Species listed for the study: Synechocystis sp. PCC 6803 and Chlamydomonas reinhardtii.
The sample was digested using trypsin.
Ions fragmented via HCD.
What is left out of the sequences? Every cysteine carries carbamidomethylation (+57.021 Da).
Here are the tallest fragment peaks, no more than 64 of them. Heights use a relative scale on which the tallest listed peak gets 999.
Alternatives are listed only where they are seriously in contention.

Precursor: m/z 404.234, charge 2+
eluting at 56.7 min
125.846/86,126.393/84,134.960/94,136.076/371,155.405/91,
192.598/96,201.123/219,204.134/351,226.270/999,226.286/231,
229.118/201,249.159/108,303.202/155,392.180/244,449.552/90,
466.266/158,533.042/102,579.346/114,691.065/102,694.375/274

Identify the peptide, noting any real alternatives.
IDLYVGK
Estimated probability: 0.99

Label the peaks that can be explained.
| m/z | ion |
|---|---|
| 204.134 | y2 |
| 303.202 | y3 |
| 466.266 | y4 |
| 579.346 | y5 |
| 694.375 | y6 |
| 229.118 | b2 |
| 201.123 | a2 |
| 392.180 | int. DLY |
| 136.076 | imm Y |

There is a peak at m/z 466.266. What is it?
mz=466.266; ion=y4; description=the last 4 residues (YVGK), charge 1+